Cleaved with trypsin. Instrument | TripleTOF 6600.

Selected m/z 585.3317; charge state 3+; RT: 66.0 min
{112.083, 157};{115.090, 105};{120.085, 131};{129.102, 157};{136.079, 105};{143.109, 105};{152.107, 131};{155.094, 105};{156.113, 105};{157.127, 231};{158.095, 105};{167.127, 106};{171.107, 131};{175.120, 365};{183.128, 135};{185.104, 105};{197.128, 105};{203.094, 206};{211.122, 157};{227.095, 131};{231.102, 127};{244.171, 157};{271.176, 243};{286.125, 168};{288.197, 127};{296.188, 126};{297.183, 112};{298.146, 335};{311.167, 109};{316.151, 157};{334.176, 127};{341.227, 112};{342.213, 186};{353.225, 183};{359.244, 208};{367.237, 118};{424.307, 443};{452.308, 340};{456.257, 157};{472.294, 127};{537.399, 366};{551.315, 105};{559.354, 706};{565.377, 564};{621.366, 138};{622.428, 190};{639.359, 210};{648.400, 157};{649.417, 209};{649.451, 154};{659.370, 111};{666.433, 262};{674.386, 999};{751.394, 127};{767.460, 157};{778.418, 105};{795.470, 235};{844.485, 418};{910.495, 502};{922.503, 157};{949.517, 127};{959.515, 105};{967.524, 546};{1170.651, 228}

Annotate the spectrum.
175.120 (y1 +R); 359.244 (y3 +AI); 559.354 (y5 +SI); 674.386 (y6 +D); 844.485 (y8 +GI); 959.515 (y9 +D); 353.225 (b3 +RPV); 565.377 (b5 +VI); 666.433 (b6 +T); 795.470 (b7 +E); 910.495 (b8 +D); 967.524 (b9 +G); 158.095 (y1-NH3); 271.176 (y2-NH3); 341.227 (y3-H2O); 342.213 (y3-NH3); 949.517 (b9-H2O); 197.128 (PV internal); 316.151 (IDS internal)

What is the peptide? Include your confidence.
RPVVITEDGIDSIAIR - almost certain, 99%

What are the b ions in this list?
b3, b5, b6, b7, b8 and b9.